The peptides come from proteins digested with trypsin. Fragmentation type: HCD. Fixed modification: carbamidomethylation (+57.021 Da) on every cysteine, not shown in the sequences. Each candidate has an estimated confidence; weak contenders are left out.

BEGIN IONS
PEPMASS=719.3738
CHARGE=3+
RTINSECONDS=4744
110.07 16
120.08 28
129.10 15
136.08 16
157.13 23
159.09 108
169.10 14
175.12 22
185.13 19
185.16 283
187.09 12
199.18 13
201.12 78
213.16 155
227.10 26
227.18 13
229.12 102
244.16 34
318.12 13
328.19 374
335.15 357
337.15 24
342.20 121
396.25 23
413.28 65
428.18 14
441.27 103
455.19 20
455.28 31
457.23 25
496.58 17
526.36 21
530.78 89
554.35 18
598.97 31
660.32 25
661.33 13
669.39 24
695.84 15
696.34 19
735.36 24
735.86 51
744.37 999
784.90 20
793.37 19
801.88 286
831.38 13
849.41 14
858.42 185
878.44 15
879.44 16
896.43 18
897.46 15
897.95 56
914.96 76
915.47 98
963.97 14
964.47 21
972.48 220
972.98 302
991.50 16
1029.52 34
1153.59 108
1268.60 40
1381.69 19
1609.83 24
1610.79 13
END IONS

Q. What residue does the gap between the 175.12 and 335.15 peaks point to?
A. The gap equals 160.03 and corresponds to cysteine (C) with carbamidomethylation, which has a residue mass of 160.03.

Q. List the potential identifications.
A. VLDLLDPASGDLVIREDCR
P(correct): 0.99

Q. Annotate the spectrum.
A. 169.10: int. PA | 175.12: y(1) | 185.16: a(2) | 199.18: int. LL-CO | 201.12: int. LD-CO | 213.16: b(2) | 227.18: int. LL | 229.12: int. LD | 318.12: y(2)-NH3 | 328.19: b(3) | 335.15: y(2) | 342.20: int. LDL | 413.28: a(4) | 428.18: int. PASGD | 441.27: b(4) | 455.28: int. LDLL | 457.23: int. DLLD | 526.36: a(5) | 530.78: y(8)++ | 554.35: b(5) | 660.32: y(11)++ | 669.39: b(6) | 695.84: y(12)++ | 696.34: y(12)++ isotope | 735.36: y(13)-H2O++ | 735.86: y(13)-NH3++ | 744.37: y(13)++ | 793.37: y(14)-NH3++ | 801.88: y(14)++ | 831.38: y(6)-NH3 | 849.41: y(15)-H2O++ | 858.42: y(15)++ | 914.96: y(16)++ | 915.47: y(16)++ isotope | 963.97: y(17)-NH3++ | 964.47: y(17)-NH3++ isotope | 972.48: y(17)++ | 972.98: y(17)++ isotope | 991.50: b(18)++

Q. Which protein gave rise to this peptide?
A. Kinesin-like protein KIF22 (KIF22, Q14807), residues 184 to 202.

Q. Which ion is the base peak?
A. That peak, m/z 744.37, is y(13)++: the last 13 residues (PASGDLVIREDCR), charge 2+.

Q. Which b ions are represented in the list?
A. b2, b3, b4, b5, b6 and b18.